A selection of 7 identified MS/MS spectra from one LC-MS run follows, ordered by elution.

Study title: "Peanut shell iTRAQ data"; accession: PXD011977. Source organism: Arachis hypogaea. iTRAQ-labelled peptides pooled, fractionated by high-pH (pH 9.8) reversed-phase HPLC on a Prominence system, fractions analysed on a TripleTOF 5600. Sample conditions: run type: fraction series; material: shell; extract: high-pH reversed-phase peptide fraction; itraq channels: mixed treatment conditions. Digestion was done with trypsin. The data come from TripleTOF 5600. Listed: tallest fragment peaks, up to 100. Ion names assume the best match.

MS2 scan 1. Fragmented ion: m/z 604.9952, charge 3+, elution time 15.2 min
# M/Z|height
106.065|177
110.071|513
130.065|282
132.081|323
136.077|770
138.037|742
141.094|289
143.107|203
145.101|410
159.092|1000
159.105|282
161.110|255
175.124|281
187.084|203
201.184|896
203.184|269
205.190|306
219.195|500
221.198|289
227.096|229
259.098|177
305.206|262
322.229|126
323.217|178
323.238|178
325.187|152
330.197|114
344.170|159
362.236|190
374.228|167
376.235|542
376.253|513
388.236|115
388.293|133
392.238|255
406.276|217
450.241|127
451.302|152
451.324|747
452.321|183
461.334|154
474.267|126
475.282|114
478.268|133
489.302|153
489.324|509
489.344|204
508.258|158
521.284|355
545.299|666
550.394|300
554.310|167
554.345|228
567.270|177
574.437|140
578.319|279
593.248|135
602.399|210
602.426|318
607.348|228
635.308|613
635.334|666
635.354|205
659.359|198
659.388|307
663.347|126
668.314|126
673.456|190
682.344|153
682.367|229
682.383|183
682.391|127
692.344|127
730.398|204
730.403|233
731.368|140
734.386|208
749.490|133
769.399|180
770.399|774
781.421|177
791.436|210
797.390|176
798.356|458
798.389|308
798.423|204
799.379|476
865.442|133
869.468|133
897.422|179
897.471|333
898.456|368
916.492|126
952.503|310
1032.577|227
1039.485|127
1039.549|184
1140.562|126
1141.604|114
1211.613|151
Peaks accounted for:
m/z 474.267: y4
m/z 545.299: y5 +A
m/z 682.367: y6 +H
m/z 781.421: y7 +V
m/z 952.503: y9 +GN
m/z 1140.562: y11 +TS
m/z 1211.613: y12 +A
m/z 376.253: b1 +(+304.21)-A
m/z 602.426: b3 +LI
m/z 673.456: b4 +A
m/z 461.334: a2
m/z 110.071: imm(H)
Likeliest peptide: (+304.21)-ALIATSGNVHAAVER
ID confidence: 0.90
Mass error: -28.8 ppm
Observed mass: 1811.964 Da
Residues whose order the peaks leave open: T5-S6, G7-N8, A12-R15

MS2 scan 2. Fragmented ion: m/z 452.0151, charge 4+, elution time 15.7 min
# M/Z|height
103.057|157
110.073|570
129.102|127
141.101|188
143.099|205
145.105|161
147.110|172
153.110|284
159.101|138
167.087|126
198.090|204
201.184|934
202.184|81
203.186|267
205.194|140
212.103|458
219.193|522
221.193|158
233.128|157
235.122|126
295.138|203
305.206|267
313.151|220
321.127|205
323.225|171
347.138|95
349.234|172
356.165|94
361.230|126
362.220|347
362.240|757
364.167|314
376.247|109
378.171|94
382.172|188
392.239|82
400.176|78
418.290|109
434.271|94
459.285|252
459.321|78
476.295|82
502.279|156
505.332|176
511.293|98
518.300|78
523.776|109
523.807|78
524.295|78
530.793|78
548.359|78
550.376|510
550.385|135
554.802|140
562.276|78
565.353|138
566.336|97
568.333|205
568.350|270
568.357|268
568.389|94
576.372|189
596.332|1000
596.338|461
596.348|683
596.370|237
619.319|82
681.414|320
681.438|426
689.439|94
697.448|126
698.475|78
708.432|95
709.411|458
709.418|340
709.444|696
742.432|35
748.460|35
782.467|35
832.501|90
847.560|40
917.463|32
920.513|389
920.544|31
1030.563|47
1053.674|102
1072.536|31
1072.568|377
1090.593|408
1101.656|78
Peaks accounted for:
m/z 550.385: y2 +VK(+304.21)
m/z 697.448: y3 +F
m/z 349.234: y3(2+)
m/z 362.240: b1 +(+304.21)-G
m/z 459.285: b2 +P
m/z 596.348: b3 +H
m/z 709.418: b4 +I
m/z 920.513: b6 +PN
m/z 511.293: b7(2+) +T
m/z 554.802: b8(2+) +S
m/z 434.271: y5-H2O(2+)
m/z 502.279: b7-H2O(2+)
m/z 1090.593: b8-H2O
m/z 568.350: a3
m/z 681.438: a4
m/z 295.138: internal-PNT-H2O
m/z 313.151: internal-PNT
m/z 110.073: imm(H)
Likeliest peptide: (+304.21)-GPHIPNTSFVK(+304.21)
ID confidence: 0.99
Mass error: -8.0 ppm
Observed mass: 1804.031 Da
Residues whose order the peaks leave open: P5-N6, V10-K11

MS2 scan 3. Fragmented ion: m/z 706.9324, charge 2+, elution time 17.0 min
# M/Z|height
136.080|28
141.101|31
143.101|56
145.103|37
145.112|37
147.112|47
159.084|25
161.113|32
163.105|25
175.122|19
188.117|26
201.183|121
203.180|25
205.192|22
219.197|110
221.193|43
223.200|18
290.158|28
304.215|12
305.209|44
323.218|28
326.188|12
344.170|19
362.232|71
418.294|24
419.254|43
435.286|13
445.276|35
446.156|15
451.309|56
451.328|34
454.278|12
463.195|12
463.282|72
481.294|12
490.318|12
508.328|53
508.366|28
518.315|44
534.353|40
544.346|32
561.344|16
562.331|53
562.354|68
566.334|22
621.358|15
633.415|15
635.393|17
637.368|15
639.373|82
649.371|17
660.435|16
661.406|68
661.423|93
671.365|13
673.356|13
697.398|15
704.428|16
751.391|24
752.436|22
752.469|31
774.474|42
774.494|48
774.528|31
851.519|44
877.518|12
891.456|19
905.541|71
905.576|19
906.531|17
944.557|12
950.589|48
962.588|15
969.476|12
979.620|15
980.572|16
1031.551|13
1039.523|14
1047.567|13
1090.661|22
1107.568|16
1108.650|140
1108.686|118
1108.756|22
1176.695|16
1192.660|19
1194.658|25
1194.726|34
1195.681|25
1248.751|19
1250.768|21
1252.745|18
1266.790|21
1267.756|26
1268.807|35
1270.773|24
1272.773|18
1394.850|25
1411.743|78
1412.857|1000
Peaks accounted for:
m/z 639.373: y3 +MGK(+304.21)
m/z 752.469: y4 +L
m/z 851.519: y5 +V
m/z 950.589: y6 +V
m/z 362.232: b1 +(+304.21)-G
m/z 463.282: b2 +T
m/z 562.354: b3 +V
m/z 661.423: b4 +V
m/z 774.494: b5 +L
m/z 905.541: b6 +M
m/z 445.276: b2-H2O
m/z 544.346: b3-H2O
m/z 944.557: b7-H2O
m/z 435.286: a2
m/z 534.353: a3
m/z 305.209: tag ion
Likeliest peptide: (+304.21)-GTVVLMGK(+304.21)
ID confidence: 0.99
Mass error: -12.7 ppm
Observed mass: 1411.850 Da
Residues whose order the peaks leave open: G7-K8

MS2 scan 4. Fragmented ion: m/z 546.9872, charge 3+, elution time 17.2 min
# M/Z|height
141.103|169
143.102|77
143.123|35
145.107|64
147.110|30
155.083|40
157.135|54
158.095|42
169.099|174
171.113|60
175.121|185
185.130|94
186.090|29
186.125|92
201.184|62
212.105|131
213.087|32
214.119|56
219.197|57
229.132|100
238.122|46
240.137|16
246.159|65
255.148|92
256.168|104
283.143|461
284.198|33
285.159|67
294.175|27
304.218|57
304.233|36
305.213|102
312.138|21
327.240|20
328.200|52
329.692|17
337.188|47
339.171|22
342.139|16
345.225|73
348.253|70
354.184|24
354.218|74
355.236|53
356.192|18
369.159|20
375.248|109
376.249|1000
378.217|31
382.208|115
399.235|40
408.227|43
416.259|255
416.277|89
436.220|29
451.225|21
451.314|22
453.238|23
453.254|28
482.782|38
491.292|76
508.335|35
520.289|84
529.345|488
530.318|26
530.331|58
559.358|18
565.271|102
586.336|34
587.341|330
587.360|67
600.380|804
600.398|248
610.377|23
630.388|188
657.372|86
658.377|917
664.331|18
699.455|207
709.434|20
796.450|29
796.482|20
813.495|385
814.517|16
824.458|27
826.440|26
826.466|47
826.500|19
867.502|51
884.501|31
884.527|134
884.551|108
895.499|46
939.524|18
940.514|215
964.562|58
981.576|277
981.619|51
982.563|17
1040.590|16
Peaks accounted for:
m/z 175.121: y1 +R
m/z 246.159: y2 +A
m/z 345.225: y3 +V
m/z 416.259: y4 +A
m/z 529.345: y5 +I
m/z 600.380: y6 +A
m/z 699.455: y7 +V
m/z 813.495: y8 +N
m/z 884.527: y9 +A
m/z 981.576: y10 +P
m/z 491.292: y10(2+)
m/z 376.249: b1 +(+304.21)-A
m/z 530.318: b3 +PG
m/z 587.341: b4 +G
m/z 658.377: b5 +A
m/z 826.466: b7 +PA
m/z 940.514: b8 +N
m/z 158.095: y1-NH3
m/z 229.132: y2-NH3
m/z 328.200: y3-NH3
m/z 399.235: y4-NH3
m/z 796.450: y8-NH3
m/z 867.502: y9-NH3
m/z 964.562: y10-NH3
m/z 482.782: y10-NH3(2+)
m/z 348.253: a1
m/z 630.388: a5
m/z 171.113: internal-VA
m/z 214.119: internal-NV
m/z 356.192: internal-ANVA
m/z 382.208: internal-PANV
m/z 451.225: internal-PGGAPA
m/z 305.213: tag ion
Likeliest peptide: (+304.21)-APGGAPANVAIAVAR
ID confidence: 0.99
Mass error: -7.4 ppm
Observed mass: 1637.940 Da
Residues whose order the peaks leave open: P2-G3

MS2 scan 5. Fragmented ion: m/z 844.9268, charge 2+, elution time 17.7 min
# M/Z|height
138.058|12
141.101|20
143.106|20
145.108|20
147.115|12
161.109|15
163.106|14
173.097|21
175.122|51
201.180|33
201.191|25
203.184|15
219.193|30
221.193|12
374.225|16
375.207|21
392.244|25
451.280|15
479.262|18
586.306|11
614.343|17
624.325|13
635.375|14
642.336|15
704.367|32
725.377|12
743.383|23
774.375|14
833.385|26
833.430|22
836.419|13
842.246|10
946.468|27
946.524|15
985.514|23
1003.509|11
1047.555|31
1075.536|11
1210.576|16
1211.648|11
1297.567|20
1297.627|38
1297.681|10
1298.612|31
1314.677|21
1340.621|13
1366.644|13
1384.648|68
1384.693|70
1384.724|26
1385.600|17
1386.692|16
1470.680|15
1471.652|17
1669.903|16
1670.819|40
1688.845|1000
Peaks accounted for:
m/z 175.122: y1 +R
m/z 704.367: y6
m/z 833.385: y7 +E
m/z 946.468: y8 +I
m/z 1210.576: y10 +YT
m/z 1297.627: y11 +S
m/z 392.244: b1 +(+304.21)-S
m/z 642.336: b3 +SY
m/z 743.383: b4 +T
m/z 985.514: b6 +IE
m/z 1314.677: b9 +TVE
m/z 624.325: b3-H2O
m/z 725.377: b4-H2O
m/z 451.280: a2
m/z 614.343: a3
m/z 836.419: p-NH3(2+)
Likeliest peptide: (+304.21)-SSYTIETVEAER
ID confidence: 0.99
Mass error: -10.7 ppm
Observed mass: 1687.839 Da
Residues whose order the peaks leave open: T7-E9, A10-E11

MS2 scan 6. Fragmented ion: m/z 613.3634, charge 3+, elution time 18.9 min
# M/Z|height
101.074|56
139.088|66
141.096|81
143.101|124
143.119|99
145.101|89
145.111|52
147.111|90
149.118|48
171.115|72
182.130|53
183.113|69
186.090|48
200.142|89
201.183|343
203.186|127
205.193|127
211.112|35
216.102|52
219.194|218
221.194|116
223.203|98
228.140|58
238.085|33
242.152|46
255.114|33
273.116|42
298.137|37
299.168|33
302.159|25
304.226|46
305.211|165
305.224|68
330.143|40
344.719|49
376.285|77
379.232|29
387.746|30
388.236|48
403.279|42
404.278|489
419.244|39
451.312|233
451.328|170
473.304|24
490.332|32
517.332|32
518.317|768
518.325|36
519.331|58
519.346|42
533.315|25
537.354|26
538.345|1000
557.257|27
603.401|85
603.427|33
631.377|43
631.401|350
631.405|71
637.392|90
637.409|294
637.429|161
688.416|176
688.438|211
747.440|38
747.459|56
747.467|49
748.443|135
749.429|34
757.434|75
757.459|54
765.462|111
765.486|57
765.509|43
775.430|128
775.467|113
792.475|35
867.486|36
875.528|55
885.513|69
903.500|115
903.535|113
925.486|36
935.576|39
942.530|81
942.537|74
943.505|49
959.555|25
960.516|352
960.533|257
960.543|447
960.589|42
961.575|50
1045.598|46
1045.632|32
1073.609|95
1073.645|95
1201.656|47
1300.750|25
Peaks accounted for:
m/z 451.312: y1 +K(+304.21)
m/z 538.345: y2 +S
m/z 637.409: y3 +V
m/z 765.486: y4 +Q
m/z 935.576: y6 +GL
m/z 404.278: b1 +(+304.21)-V
m/z 518.325: b2 +N
m/z 631.405: b3 +L
m/z 688.438: b4 +G
m/z 775.467: b5 +S
m/z 903.535: b6 +Q
m/z 960.543: b7 +G
m/z 1073.609: b8 +L
m/z 1300.750: b10 +QV
m/z 747.467: y4-H2O
m/z 748.443: y4-NH3
m/z 1045.632: y7-H2O
m/z 757.459: b5-H2O
m/z 885.513: b6-H2O
m/z 942.530: b7-H2O
m/z 943.505: b7-NH3
m/z 376.285: a1
m/z 490.332: a2
m/z 603.401: a3
m/z 875.528: a6
m/z 273.116: internal-GSQ
m/z 299.168: internal-QGL
m/z 305.211: tag ion
Likeliest peptide: (+304.21)-VNLGSQGLQVSK(+304.21)
ID confidence: 0.99
Mass error: -10.8 ppm
Observed mass: 1837.068 Da
Residues whose order the peaks leave open: none

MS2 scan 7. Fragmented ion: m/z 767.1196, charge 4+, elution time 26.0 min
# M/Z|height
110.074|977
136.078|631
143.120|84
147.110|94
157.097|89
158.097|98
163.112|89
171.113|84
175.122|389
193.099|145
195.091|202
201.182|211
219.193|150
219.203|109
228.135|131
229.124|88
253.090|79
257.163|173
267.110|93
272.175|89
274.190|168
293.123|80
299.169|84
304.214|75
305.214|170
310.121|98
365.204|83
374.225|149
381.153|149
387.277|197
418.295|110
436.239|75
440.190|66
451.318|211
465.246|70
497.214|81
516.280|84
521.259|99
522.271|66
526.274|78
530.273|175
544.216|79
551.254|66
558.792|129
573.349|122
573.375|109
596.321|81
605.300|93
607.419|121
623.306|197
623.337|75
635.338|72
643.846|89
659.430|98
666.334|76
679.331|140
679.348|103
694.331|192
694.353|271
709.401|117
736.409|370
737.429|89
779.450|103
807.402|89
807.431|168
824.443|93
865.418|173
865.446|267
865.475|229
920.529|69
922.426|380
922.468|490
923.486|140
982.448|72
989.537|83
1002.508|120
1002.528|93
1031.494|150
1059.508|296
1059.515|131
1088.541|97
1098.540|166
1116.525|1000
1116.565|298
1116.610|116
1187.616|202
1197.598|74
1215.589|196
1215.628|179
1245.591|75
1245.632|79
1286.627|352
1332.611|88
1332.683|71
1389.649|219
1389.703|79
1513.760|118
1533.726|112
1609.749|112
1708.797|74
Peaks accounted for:
m/z 274.190: y2 +VR
m/z 387.277: y3 +I
m/z 573.349: y4 +W
m/z 736.409: y5 +Y
m/z 865.446: y6 +E
m/z 1002.508: y7 +H
m/z 1116.565: y9 +GG
m/z 558.792: y9(2+)
m/z 1245.591: y10 +E
m/z 1332.611: y11 +S
m/z 1389.649: y12 +G
m/z 1609.749: y14 +GY
m/z 1708.797: y15 +V
m/z 465.246: b1 +(+304.21)-C(+57.02)
m/z 522.271: b2 +G
m/z 623.306: b3 +T
m/z 694.353: b4 +A
m/z 807.431: b5 +L
m/z 922.468: b6 +D
m/z 1059.515: b7 +H
m/z 530.273: b7(2+)
m/z 1116.525: b8 +G
m/z 1215.628: b9 +V
m/z 1286.627: b10 +A
m/z 679.348: b11(2+) +A
m/z 1513.760: b13 +VG
m/z 257.163: y2-NH3
m/z 605.300: b3-H2O
m/z 521.259: b7-H2O(2+)
m/z 1098.540: b8-H2O
m/z 1197.598: b9-H2O
m/z 1088.541: a8
m/z 1187.616: a9
m/z 157.097: internal-GV
m/z 171.113: internal-VA
m/z 228.135: internal-GVA
m/z 267.110: internal-HE
m/z 299.169: internal-GVAA
m/z 381.153: internal-EGGH
m/z 110.074: imm(H)
m/z 136.078: imm(Y)
m/z 305.214: tag ion
Likeliest peptide: (+304.21)-C(+57.02)GTALDHGVAAVGYGSEGGHEYWIVR
ID confidence: 0.99
Mass error: -9.0 ppm
Observed mass: 3064.449 Da
Residues whose order the peaks leave open: V25-R26